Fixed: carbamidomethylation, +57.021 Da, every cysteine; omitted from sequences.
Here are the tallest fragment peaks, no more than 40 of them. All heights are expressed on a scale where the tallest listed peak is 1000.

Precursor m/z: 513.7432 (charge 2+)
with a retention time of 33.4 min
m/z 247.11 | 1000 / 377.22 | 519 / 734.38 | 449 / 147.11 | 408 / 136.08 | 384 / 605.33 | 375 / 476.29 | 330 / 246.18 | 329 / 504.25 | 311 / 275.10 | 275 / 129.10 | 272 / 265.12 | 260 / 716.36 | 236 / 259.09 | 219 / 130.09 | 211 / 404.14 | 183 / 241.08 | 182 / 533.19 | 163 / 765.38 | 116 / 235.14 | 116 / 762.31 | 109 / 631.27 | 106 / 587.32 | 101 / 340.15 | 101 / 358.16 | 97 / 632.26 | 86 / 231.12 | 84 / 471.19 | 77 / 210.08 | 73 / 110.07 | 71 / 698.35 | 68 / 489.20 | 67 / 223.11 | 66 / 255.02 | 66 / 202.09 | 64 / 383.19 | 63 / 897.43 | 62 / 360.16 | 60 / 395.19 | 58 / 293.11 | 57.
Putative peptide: Q[Deamidated]YEEVMVK
Conf.: almost certain
Close rivals: -
Mods: deamidation on Q1; Mass error: -2.0 ppm; Intensity explained: 69%; Bonds covered: 7 of 7; Order not shown by the fragments: none
Marked peaks: 147.11: y1, 246.18: y2, 377.22: y3, 476.29: y4, 605.33: y5, 734.38: y6, 897.43: y7, 293.11: b2, 129.10: y1-H2O, 130.09: y1-NH3, 587.32: y5-H2O, 716.36: y6-H2O, 275.10: b2-H2O, 404.14: b3-H2O, 533.19: b4-H2O, 265.12: a2, 231.12: internal VM, 241.08: internal EE-H2O, 259.09: internal EE, 340.15: internal EEV-H2O, 358.16: internal EEV, 360.16: internal EVM, 489.20: internal EEVM, 136.08: immonium Y

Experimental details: The sample under study is from Homo sapiens. Proteins were cut into peptides with trypsin. Fragmentation: HCD.